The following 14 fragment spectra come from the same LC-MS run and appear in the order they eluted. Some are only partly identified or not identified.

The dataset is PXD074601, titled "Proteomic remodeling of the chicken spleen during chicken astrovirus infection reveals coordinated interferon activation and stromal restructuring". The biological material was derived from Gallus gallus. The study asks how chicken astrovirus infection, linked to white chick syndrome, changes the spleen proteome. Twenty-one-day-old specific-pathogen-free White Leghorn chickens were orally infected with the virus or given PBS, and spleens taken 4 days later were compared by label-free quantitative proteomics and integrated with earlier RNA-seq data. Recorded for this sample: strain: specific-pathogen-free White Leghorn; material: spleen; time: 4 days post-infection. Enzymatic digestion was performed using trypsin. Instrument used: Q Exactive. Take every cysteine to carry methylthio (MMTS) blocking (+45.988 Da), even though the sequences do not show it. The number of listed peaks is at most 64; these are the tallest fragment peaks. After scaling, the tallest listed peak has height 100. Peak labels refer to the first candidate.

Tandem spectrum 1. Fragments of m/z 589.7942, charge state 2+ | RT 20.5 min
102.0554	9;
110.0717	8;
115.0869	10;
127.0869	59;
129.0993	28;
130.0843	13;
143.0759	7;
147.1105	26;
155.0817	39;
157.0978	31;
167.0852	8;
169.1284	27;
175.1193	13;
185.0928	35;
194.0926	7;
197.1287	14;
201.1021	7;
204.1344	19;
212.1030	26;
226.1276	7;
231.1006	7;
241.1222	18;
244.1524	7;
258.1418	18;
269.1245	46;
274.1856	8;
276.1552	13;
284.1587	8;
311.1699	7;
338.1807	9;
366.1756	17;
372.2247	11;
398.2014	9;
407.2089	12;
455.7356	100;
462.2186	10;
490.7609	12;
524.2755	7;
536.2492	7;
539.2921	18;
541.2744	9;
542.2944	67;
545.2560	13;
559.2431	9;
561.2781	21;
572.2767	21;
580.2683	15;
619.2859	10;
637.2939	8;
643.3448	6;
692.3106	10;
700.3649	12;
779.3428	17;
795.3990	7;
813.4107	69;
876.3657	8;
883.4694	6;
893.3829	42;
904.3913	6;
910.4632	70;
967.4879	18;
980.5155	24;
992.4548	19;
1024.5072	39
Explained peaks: 147.1105 = y1 +K, 204.1344 = y2 +G, 372.2247 = y4 +PA, 542.2944 = y6 +P[Oxidation]G, 643.3448 = y7 +T, 700.3649 = y8 +G, 813.4107 = y9 +P[Oxidation], 407.2089 = y9²⁺, 910.4632 = y10 +P, 455.7356 = y10²⁺, 967.4879 = y11 +G, 1024.5072 = y12 +G, 561.2781 = y13²⁺ +P, 155.0817 = b2 +GP, 212.1030 = b3 +G, 269.1245 = b4 +G, 366.1756 = b5 +P, 536.2492 = b7 +P[Oxidation]G, 637.2939 = b8 +T, 130.0843 = y1-NH3, 258.1418 = y3-NH3, 795.3990 = y9-H2O, 398.2014 = y9-H2O²⁺, 194.0926 = b3-H2O, 619.2859 = b8-H2O, 127.0869 = a2, 338.1807 = a5
Peptide call: GPGGPP[Oxidation]GTP[Oxidation]GPAGK
Conf.: 75%
Runners-up: none found

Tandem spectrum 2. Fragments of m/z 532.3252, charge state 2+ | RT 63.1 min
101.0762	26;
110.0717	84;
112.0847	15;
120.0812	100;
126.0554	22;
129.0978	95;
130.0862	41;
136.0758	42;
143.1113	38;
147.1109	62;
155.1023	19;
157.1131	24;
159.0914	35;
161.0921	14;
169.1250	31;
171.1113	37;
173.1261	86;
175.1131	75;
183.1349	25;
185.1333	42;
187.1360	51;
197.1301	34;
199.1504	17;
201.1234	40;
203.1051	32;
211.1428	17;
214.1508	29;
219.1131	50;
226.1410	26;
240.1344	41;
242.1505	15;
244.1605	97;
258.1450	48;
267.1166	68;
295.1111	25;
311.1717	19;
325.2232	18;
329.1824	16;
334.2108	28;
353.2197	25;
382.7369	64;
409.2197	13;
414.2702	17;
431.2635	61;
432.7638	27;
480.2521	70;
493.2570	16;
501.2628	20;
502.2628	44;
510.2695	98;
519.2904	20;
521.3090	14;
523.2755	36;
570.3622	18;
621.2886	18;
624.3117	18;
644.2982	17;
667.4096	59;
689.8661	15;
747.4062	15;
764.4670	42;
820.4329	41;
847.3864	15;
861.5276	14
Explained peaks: 147.1109 = y1 +K, 570.3622 = y5, 667.4096 = y6 +P, 334.2108 = y6²⁺, 764.4670 = y7 +P, 382.7369 = y7²⁺, 861.5276 = y8 +P, 431.2635 = y8²⁺, 201.1234 = b2 +SL, 130.0862 = y1-NH3, 173.1261 = a2, 521.3090 = int(PPLVN)
Peptide call: SLPPPPLVNK via the M+2 peak
Conf.: 99%
Runners-up: none found
Mods: none; Elemental formula: C50H84N12O13; Theoretical neutral mass: 1060.6281 Da; Share of listed intensity explained: 22%; Bonds covered: 5 of 9

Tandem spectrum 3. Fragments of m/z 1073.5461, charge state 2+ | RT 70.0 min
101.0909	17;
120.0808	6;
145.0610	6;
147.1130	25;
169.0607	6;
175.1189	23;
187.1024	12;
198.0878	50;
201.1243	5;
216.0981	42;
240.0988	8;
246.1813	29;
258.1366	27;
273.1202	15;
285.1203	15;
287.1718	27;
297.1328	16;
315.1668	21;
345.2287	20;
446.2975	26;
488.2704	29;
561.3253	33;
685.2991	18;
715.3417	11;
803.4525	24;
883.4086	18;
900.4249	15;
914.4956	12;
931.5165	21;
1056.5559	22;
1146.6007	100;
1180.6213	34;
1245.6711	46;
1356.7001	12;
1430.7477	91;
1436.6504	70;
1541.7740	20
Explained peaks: 147.1130 = y1 +K, 246.1813 = y2 +V, 446.2975 = y4 +TV, 561.3253 = y5 +D, 803.4525 = y7 +EI, 931.5165 = y8 +Q, 1146.6007 = y10 +SQ, 1245.6711 = y11 +V, 1430.7477 = y13 +GQ, 145.0610 = b2 +GS, 216.0981 = b3 +A, 315.1668 = b4 +V, 715.3417 = b8, 900.4249 = b10 +GQ, 1356.7001 = y12-NH3, 1541.7740 = y14-NH3, 198.0878 = b3-H2O, 287.1718 = a4, 201.1243 = int(TV), 273.1202 = int(SGQ)
Peptide call: GSAVSGQQGQVSQQEIDTVVK via the M+1 peak
Conf.: 99%
Runners-up: none found
Mods: none; Elemental formula: C88H149N27O35; Theoretical neutral mass: 2144.0709 Da; Share of listed intensity explained: 64%; Bonds covered: 12 of 20

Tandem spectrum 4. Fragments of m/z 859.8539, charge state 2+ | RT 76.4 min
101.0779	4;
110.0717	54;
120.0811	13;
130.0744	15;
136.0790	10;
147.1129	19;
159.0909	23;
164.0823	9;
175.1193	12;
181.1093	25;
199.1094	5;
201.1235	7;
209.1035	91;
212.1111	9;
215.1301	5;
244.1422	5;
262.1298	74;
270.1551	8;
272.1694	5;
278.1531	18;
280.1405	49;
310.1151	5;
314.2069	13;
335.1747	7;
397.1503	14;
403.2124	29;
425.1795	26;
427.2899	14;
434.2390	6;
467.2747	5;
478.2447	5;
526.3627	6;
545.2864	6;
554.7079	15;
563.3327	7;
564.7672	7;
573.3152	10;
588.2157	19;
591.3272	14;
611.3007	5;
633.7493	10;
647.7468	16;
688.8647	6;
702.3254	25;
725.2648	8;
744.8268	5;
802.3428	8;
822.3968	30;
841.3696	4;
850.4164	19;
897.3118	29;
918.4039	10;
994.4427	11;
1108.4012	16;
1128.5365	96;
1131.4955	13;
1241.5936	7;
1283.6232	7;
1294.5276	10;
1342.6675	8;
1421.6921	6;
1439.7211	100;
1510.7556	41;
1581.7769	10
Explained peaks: 147.1129 = y1 +K, 278.1531 = y2 +M, 611.3007 = y4 +WF, 822.3968 = y6 +PN, 994.4427 = y8 +GD, 1131.4955 = y9 +H, 744.8268 = y12²⁺ +GHY, 802.3428 = y13²⁺ +D, 725.2648 = b6, 897.3118 = b8 +GD, 1108.4012 = b10 +PN, 554.7079 = b10²⁺, 647.7468 = b11²⁺ +W, 310.1151 = int(DGH), 110.0717 = immonium H, 120.0811 = immonium F, 159.0909 = immonium W
Peptide call: N[Deamidated]DGHYHGDPNWFMK
Conf.: 99%
Runners-up: none found
Mods: deamidation on N1; Elemental formula: C77H99N21O23S; Theoretical neutral mass: 1717.6943 Da; Mass error: -0.6 ppm; Share of listed intensity explained: 25%; Bonds covered: 9 of 13

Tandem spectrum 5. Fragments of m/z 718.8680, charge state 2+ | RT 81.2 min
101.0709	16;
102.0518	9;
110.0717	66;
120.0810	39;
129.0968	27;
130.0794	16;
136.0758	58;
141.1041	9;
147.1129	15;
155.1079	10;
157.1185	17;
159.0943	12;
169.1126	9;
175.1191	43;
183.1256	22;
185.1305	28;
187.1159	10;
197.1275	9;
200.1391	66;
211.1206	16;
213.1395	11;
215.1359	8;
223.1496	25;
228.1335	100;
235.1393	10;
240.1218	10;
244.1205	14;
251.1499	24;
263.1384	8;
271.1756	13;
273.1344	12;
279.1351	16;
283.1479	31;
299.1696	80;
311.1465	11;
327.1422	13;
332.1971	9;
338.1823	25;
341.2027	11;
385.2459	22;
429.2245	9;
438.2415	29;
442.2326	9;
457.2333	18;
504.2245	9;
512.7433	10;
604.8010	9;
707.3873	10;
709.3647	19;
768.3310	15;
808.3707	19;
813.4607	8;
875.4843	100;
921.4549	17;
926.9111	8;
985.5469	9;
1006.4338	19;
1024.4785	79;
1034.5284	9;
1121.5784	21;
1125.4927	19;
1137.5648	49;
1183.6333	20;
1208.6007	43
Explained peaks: 175.1191 = y1 +R, 707.3873 = y6, 875.4843 = y8 +PA, 438.2415 = y8²⁺, 1024.4785 = y9 +C, 512.7433 = y9²⁺, 1137.5648 = y10 +L, 1208.6007 = y11 +A, 604.8010 = y11²⁺, 228.1335 = b2 +NL, 299.1696 = b3 +A, 504.2245 = y9-NH3²⁺, 200.1391 = a2, 271.1756 = a3, 709.3647 = prec-H2O²⁺, 110.0717 = immonium H
Peptide call: NLALCPANHAPLR via the M+1 peak
Conf.: 99%
Runners-up: none found
Mods: only the fixed ones; Elemental formula: C61H102N20O16S2; Theoretical neutral mass: 1434.7224 Da; Share of listed intensity explained: 48%; Bonds covered: 6 of 12

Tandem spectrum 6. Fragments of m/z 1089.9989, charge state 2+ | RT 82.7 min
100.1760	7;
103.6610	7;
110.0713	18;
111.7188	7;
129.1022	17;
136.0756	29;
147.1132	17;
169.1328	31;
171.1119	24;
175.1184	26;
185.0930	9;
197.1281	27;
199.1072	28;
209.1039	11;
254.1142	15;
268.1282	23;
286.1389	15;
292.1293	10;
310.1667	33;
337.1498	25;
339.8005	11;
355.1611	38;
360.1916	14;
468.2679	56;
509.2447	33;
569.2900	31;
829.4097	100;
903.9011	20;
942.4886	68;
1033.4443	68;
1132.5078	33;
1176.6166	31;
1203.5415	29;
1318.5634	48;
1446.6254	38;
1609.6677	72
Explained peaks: 147.1132 = y1 +K, 1033.4443 = y9, 1132.5078 = y10 +V, 1203.5415 = y11 +A, 1318.5634 = y12 +D, 1446.6254 = y13 +Q, 199.1072 = b2 +TP, 286.1389 = b3 +S, 569.2900 = b6 +SPV, 129.1022 = y1-H2O, 268.1282 = b3-H2O, 355.1611 = b4-H2O, 171.1119 = a2, 360.1916 = int(PVY), 136.0756 = immonium Y
Peptide call: TPSSPVYQDAVSYDAESAYK via the M+1 peak
Conf.: 90%
Runners-up: none found
Mods: none; Elemental formula: C96H140N22O36; Theoretical neutral mass: 2176.9801 Da; Share of listed intensity explained: 42%; Bonds covered: 9 of 19

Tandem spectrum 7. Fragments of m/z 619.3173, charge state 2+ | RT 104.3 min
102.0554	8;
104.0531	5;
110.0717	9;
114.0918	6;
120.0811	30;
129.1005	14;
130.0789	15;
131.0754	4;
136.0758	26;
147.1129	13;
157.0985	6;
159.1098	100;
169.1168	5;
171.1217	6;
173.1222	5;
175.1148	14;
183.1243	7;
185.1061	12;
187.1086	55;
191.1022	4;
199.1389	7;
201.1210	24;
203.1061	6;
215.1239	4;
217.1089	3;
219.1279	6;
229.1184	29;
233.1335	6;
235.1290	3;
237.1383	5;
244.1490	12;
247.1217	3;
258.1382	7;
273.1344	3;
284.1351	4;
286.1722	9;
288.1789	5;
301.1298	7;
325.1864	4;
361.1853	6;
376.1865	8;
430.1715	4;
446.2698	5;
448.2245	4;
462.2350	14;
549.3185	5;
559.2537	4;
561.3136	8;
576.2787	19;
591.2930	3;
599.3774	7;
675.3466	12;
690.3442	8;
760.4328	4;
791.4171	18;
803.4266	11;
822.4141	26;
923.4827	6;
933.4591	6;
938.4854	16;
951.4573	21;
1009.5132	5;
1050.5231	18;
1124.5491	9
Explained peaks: 147.1129 = y1 +K, 462.2350 = y3 +WE, 576.2787 = y4 +N, 675.3466 = y5 +V, 822.4141 = y6 +F, 951.4573 = y7 +E, 1050.5231 = y8 +V, 187.1086 = b2 +SV, 559.2537 = y4-NH3, 229.1184 = int(VE), 273.1344 = int(NW-CO), 301.1298 = int(NW), 361.1853 = int(FVN), 376.1865 = int(VEF), 430.1715 = int(NWE), 102.0554 = immonium E, 120.0811 = immonium F
Peptide call: SVVEFVNWEK via the M+1 peak
Conf.: 99%
Runners-up: none found
Mods: none; Elemental formula: C58H85N13O17; Theoretical neutral mass: 1235.6186 Da; Share of listed intensity explained: 38%; Bonds covered: 7 of 9

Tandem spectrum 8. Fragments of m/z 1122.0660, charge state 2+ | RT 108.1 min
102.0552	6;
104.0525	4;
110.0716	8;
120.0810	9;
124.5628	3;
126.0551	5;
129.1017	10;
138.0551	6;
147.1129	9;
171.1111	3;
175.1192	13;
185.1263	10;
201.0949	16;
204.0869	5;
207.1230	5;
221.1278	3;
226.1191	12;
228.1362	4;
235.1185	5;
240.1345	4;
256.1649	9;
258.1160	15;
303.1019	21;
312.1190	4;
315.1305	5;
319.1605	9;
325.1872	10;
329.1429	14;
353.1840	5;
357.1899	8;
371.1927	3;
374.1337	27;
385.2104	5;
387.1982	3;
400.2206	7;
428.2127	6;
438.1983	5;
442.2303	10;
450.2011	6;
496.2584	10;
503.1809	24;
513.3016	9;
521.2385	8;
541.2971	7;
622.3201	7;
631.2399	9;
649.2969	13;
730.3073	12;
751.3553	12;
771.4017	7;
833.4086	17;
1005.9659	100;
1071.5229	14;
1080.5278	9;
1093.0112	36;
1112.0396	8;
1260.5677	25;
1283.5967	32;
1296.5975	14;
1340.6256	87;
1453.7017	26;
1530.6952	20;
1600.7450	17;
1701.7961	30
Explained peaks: 147.1129 = y1 +K, 319.1605 = y3 +GD, 450.2011 = y4 +M, 521.2385 = y5 +A, 649.2969 = y6 +Q, 833.4086 = y8 +AI, 1071.5229 = y10 +TH, 1283.5967 = y12 +PD, 1340.6256 = y13 +G, 1453.7017 = y14 +I, 185.1263 = b2 +LA, 256.1649 = b3 +A, 385.2104 = b4 +E, 442.2303 = b5 +G, 541.2971 = b6 +V, 129.1017 = y1-H2O, 771.4017 = b8-H2O, 513.3016 = a6, 329.1429 = int(AAEG), 102.0552 = immonium E, 104.0525 = immonium M, 110.0716 = immonium H, 120.0810 = immonium F
Peptide call: LAAEGVTFIGPDTHAIQAMGDK via the M+1 peak
Conf.: 99%
Runners-up: none found
Mods: none; Elemental formula: C98H156N26O32S; Theoretical neutral mass: 2241.1100 Da; Share of listed intensity explained: 38%; Bonds covered: 15 of 21

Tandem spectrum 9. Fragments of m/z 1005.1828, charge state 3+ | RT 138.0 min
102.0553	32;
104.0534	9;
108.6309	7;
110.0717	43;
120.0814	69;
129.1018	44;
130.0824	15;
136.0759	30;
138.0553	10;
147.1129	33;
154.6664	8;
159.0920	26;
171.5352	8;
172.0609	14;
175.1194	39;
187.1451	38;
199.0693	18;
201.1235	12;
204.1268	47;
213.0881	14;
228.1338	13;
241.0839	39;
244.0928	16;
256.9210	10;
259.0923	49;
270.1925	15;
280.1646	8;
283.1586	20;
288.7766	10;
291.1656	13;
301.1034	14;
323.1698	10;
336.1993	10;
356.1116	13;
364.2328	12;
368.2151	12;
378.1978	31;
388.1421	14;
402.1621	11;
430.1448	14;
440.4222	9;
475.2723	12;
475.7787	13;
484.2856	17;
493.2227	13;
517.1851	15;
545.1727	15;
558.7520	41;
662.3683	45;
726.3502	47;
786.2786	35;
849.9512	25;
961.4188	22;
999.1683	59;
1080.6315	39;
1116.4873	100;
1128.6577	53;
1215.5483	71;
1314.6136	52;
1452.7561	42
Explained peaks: 147.1129 = y1 +K, 291.1656 = y3 +SG, 378.1978 = y4 +S, 493.2227 = y5 +D, 1116.4873 = y10, 558.7520 = y10²⁺, 1215.5483 = y11 +V, 1314.6136 = y12 +V, 270.1925 = b2 +RI, 484.2856 = b9²⁺, 1080.6315 = b10 +I, 662.3683 = b12²⁺ +NE, 1452.7561 = b13 +E, 849.9512 = b15²⁺ +FV, 129.1018 = y1-H2O, 961.4188 = y9-H2O, 175.1194 = b3-H2O²⁺, 368.2151 = b7-H2O²⁺, 475.2723 = b9-H2O²⁺, 999.1683 = prec-NH3³⁺, 228.1338 = int(IN), 244.0928 = int(NE), 259.0923 = int(EE), 336.1993 = int(VVH), 102.0553 = immonium E, 110.0717 = immonium H, 120.0814 = immonium F, 475.7787 = b9-H2O²⁺ isotope
Peptide call: RIPEAVSTLINEEFVVVHQQTEDSSGK via the M+1 peak
Conf.: 90%
Runners-up: none found
Mods: none; Elemental formula: C130H210N36O46; Theoretical neutral mass: 3011.5200 Da; Share of listed intensity explained: 61%; Bonds covered: 12 of 26

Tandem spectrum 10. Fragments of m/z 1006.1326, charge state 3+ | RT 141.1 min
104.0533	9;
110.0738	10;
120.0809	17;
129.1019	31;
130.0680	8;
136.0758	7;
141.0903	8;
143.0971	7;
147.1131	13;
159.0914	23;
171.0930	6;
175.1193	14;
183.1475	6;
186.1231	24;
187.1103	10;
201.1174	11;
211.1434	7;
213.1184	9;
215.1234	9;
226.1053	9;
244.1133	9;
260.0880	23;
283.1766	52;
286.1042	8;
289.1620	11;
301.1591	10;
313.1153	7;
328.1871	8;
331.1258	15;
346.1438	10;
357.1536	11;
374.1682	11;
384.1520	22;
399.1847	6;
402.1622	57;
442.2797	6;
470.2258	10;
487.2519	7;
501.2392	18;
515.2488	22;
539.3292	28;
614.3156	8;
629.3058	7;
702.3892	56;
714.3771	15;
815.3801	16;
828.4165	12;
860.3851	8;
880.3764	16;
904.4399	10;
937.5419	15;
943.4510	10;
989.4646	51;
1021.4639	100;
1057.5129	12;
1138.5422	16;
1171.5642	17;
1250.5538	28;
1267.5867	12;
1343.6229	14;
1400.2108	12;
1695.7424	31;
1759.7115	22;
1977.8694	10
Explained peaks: 175.1193 = y1 +R, 442.2797 = y4 +PLG, 539.3292 = y5 +P, 702.3892 = y6 +Y, 904.4399 = y8 +SD, 1138.5422 = y10 +SF, 1267.5867 = y11 +E, 880.3764 = y15²⁺, 1021.4639 = y18²⁺ +PGK, 1250.5538 = y22²⁺, 260.0880 = b3 +SGD, 331.1258 = b4 +A, 402.1622 = b5 +A, 515.2488 = b6 +I, 614.3156 = b7 +V, 860.3851 = b9 +DM, 1695.7424 = y15-CH4SO, 989.4646 = y18-CH4SO²⁺, 313.1153 = b4-H2O, 384.1520 = b5-H2O, 374.1682 = a5, 487.2519 = a6, 183.1475 = int(IP-CO), 186.1231 = int(GK), 211.1434 = int(IP), 283.1766 = int(PGK), 328.1871 = int(IVD), 346.1438 = int(VDM), 104.0533 = immonium M, 120.0809 = immonium F, 136.0758 = immonium Y
Peptide call: SGDAAIVDMIPGKPM[Oxidation]CVESFSDYPPLGR via the M+2 peak
Conf.: 65%
Runners-up: SGDAAIVDMIP[Oxidation]GKPMCVESFSDYPPLGR via the M+2 peak, 20%; SGDAAIVDMIPGKP[Oxidation]MCVESFSDYPPLGR via the M+2 peak, 15%
Localization is not certain.

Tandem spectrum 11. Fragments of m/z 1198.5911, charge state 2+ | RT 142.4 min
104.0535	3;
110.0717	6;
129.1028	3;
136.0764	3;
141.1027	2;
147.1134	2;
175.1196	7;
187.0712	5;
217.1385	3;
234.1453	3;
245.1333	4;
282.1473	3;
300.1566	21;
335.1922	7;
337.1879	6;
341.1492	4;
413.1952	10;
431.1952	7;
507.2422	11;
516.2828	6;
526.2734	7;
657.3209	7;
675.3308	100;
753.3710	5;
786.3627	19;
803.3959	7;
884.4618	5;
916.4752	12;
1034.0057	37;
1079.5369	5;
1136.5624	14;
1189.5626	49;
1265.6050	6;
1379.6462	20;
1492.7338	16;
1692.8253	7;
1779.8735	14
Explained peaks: 147.1134 = y1 +K, 234.1453 = y2 +S, 335.1922 = y3 +T, 507.2422 = y5 +GD, 675.3308 = y7 +PA, 803.3959 = y8 +Q, 916.4752 = y9 +L, 1079.5369 = y10 +Y, 1136.5624 = y11 +G, 1265.6050 = y12 +E, 1379.6462 = y13 +N, 1492.7338 = y14 +L, 1692.8253 = y16 +SL, 1779.8735 = y17 +S, 187.0712 = b2 +EG, 300.1566 = b3 +L, 431.1952 = b4 +M, 129.1028 = y1-H2O, 657.3209 = y7-H2O, 786.3627 = y8-NH3, 282.1473 = b3-H2O, 526.2734 = b5-H2O, 884.4618 = b9-H2O, 217.1385 = int(LM-CO), 245.1333 = int(LM), 341.1492 = int(PAGD), 104.0535 = immonium M, 136.0764 = immonium Y
Peptide call: EGLMLASSLLNEGYLQPAGDTSK via the M+2 peak
Conf.: 90%
Runners-up: none found
Mods: none; Elemental formula: C103H168N26O37S; Theoretical neutral mass: 2393.1784 Da; Share of listed intensity explained: 71%; Bonds covered: 17 of 22

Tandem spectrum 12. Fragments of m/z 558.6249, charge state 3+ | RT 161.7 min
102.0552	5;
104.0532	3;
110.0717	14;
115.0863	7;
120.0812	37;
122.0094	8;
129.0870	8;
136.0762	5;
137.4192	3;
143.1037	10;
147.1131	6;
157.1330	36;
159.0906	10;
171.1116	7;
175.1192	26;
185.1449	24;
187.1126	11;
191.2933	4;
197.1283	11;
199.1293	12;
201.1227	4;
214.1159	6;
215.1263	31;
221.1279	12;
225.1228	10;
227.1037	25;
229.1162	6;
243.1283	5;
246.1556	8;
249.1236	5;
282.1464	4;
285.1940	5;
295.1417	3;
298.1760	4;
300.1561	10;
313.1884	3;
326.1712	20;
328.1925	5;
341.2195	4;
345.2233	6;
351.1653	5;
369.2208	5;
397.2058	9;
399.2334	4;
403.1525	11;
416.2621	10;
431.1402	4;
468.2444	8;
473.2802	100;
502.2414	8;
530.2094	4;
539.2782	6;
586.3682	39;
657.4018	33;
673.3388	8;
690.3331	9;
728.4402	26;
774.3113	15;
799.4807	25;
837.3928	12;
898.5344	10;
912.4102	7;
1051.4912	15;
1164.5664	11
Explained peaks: 175.1192 = y1 +R, 246.1556 = y2 +A, 345.2233 = y3 +V, 416.2621 = y4 +A, 473.2802 = y5 +G, 586.3682 = y6 +L, 657.4018 = y7 +A, 728.4402 = y8 +A, 799.4807 = y9 +A, 898.5344 = y10 +V, 300.1561 = b3 +ELG, 774.3113 = b7, 328.1925 = y3-NH3, 399.2334 = y4-NH3, 225.1228 = b2-H2O, 282.1464 = b3-H2O, 431.1402 = b4-H2O, 530.2094 = b5-H2O, 102.0552 = a1, 171.1116 = int(LG), 197.1283 = int(VP), 201.1227 = int(EV-CO), 227.1037 = int(PE), 229.1162 = int(EV), 313.1884 = int(VAAA), 326.1712 = int(VPE), 341.2195 = int(LGAV), 397.2058 = int(PEVA), 468.2444 = int(PEVAA), 539.2782 = int(PEVAAA)
Peptide call: ELGCVPEVAAALGAVAR via the M+2 peak
Conf.: 99%
Runners-up: none found
Mods: only the fixed ones; Elemental formula: C71H122N20O22S2; Theoretical neutral mass: 1670.8484 Da; Share of listed intensity explained: 55%; Bonds covered: 11 of 16

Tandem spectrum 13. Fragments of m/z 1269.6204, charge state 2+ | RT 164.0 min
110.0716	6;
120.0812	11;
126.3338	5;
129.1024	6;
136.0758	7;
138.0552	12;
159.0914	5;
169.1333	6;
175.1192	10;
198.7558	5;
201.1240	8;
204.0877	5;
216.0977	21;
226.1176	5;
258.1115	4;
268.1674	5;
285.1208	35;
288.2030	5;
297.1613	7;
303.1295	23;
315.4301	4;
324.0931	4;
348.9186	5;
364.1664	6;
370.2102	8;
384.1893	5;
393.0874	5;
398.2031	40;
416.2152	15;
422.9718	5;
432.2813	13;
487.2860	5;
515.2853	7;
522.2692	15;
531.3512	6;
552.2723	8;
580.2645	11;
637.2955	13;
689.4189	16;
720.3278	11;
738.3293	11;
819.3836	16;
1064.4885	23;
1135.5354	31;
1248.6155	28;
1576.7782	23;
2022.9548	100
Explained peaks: 175.1192 = y1 +R, 522.2692 = y4 +EAF, 637.2955 = y5 +D, 1064.4885 = y9, 1135.5354 = y10 +A, 1248.6155 = y11 +L, 1576.7782 = y14 +SQL, 2022.9548 = y18, 216.0977 = b2 +SQ, 303.1295 = b3 +S, 416.2152 = b4 +I, 515.2853 = b5 +V, 285.1208 = b3-H2O, 398.2031 = b4-H2O, 487.2860 = a5, 201.1240 = int(SI), 120.0812 = immonium F
Peptide call: SQSIVPCTVSQLLAAEQVDEAFR via the M+1 peak
Conf.: 99%
Runners-up: none found
Mods: only the fixed ones; Elemental formula: C108H177N29O37S2; Theoretical neutral mass: 2536.2302 Da; Share of listed intensity explained: 65%; Bonds covered: 11 of 22

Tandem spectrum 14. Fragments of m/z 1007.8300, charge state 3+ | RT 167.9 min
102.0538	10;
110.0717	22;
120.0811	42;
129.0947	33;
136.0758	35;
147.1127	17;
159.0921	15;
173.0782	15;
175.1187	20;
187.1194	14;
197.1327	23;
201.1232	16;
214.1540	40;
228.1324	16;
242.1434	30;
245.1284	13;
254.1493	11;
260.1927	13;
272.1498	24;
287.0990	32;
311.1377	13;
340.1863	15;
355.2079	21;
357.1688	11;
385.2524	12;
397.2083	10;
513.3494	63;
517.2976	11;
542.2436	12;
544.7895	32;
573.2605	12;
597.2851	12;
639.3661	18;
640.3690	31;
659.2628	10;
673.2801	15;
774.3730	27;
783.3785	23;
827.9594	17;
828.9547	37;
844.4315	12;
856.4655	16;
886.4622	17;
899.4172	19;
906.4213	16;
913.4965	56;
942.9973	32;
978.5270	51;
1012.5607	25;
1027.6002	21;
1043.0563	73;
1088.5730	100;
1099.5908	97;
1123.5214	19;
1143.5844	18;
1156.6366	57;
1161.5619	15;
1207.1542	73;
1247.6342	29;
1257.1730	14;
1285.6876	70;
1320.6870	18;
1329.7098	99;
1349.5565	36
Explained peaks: 147.1127 = y1 +K, 260.1927 = y2 +L, 1088.5730 = y10, 544.7895 = y10²⁺, 542.2436 = b5, 673.2801 = b6 +M, 1349.5565 = b12, 102.0538 = immonium E, 120.0811 = immonium F
Peptide call: SPLEDMPFSETDINLEIPFAEQAANLK via the M+2 peak
Conf.: 60%
Runners-up: none found